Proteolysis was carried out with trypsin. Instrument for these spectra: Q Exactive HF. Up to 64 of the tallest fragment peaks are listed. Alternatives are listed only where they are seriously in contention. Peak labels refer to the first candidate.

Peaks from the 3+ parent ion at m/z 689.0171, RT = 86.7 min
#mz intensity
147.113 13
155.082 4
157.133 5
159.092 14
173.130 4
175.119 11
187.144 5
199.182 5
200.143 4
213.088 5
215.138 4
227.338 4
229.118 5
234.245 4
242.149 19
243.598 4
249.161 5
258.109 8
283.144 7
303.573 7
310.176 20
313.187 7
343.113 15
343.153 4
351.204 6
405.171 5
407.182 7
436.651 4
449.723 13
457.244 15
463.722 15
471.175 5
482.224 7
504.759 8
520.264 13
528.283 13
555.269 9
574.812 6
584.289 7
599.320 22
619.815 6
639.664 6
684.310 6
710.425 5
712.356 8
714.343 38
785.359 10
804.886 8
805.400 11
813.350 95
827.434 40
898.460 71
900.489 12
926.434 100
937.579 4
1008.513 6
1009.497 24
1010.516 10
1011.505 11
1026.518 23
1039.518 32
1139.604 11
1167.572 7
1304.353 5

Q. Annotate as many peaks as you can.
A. 147.113 [y1 +K], 310.176 [y2 +Y], 457.244 [y3 +F], 528.283 [y4 +A], 599.320 [y5 +A], 714.343 [y6 +D], 827.434 [y7 +L], 898.460 [y8 +A], 1026.518 [y9 +Q], 1139.604 [y10 +L], 555.269 [b4], 684.310 [b5 +E], 813.350 [b6 +E], 407.182 [b6^2], 926.434 [b7 +I], 463.722 [b7^2], 1039.518 [b8 +L], 520.264 [b8^2], 1167.572 [b9 +Q], 584.289 [b9^2], 619.815 [b10^2 +A], 1008.513 [y9-H2O], 1009.497 [y9-NH3], 504.759 [y9-H2O^2], 804.886 [y14-NH3^2], 785.359 [a6], 213.088 [int PD], 229.118 [int LD], 242.149 [int LQ], 258.109 [int DAA], 313.187 [int LQA], 471.175 [int PDEE], 159.092 [immonium W]

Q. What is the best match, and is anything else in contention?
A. WRPDEEILQALDAAFYK (confidence 99%)

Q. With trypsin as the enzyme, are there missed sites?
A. None present.

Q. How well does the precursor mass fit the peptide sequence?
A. Taking 689.0178 as the calculated m/z, the error equals -1.0 ppm.